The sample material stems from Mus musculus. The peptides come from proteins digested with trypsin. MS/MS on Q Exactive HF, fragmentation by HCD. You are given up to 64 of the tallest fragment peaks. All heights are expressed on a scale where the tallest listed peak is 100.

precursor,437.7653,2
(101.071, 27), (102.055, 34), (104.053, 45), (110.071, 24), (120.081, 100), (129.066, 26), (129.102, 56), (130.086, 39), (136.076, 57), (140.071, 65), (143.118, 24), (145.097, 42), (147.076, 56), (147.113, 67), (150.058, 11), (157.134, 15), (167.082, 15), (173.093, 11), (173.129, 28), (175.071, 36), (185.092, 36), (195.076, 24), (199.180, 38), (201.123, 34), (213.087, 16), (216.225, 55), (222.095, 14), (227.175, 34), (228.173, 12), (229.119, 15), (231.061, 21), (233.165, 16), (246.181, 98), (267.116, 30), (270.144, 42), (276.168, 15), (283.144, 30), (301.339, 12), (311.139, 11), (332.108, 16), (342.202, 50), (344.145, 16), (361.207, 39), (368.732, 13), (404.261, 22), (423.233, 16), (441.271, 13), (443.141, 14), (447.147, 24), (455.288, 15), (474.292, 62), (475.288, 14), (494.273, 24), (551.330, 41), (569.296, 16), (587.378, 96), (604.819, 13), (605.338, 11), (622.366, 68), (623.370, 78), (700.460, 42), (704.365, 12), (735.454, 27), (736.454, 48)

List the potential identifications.
SSILLDVK (prob. 99%)

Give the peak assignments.
m/z 147.113: y1
m/z 246.181: y2
m/z 361.207: y3
m/z 474.292: y4
m/z 587.378: y5
m/z 700.460: y6
m/z 175.071: b2
m/z 129.102: y1-H2O
m/z 130.086: y1-NH3
m/z 228.173: y2-H2O
m/z 270.144: b3-H2O
m/z 147.076: a2
m/z 342.202: int LLD
m/z 441.271: int LLDV
m/z 455.288: int ILLD